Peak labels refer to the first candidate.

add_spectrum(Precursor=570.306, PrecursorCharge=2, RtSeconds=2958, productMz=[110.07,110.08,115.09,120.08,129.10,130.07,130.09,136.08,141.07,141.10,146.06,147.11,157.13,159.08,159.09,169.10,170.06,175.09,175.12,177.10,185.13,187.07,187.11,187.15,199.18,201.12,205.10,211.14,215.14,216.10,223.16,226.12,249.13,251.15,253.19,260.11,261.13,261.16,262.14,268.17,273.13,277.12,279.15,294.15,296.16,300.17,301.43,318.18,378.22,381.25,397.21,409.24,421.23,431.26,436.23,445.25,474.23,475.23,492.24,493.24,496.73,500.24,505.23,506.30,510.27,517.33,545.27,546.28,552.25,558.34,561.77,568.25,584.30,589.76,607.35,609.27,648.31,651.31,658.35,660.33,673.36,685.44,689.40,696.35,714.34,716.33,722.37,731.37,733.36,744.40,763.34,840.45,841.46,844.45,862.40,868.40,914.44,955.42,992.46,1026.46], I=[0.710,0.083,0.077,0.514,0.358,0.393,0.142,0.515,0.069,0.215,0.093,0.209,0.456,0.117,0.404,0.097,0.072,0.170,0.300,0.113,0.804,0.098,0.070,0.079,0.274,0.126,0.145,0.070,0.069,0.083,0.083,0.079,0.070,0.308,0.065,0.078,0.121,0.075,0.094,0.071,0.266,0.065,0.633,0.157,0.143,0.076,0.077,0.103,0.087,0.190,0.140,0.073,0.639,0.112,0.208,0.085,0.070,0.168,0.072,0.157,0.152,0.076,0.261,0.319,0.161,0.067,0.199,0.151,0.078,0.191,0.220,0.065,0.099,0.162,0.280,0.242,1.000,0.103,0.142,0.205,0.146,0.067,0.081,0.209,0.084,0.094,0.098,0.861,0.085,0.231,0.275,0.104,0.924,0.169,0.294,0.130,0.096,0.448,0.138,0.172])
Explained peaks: 147.11 (y1); 318.18 (y3); 431.26 (y4); 546.28 (y5); 660.33 (y6); 731.37 (y7); 844.45 (y8); 296.16 (b3); 409.24 (b4); 129.10 (y1-H2O); 130.09 (y1-NH3); 714.34 (y7-NH3); 268.17 (a3); 381.25 (a4)
Best match: [Gln->pyro-Glu]-QALIANDLGNK
Estimated probability: 0.90
PTMs: cyclisation to pyroglutamate on the N-terminus
Explained intensity: 14%
Organism: Danio rerio
Residues whose order the peaks leave open: Q1-L3, G9-N10

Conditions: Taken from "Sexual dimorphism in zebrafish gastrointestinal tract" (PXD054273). Sample origin: Danio rerio. Label-free proteomics of the zebrafish gastrointestinal tract to identify proteins underlying sexual dimorphism in digestion, absorption and drug metabolism. Experimental condition: material: gastrointestinal tract. The digest was prepared with trypsin. Recorded with HCD fragmentation (instrument: Q Exactive HF).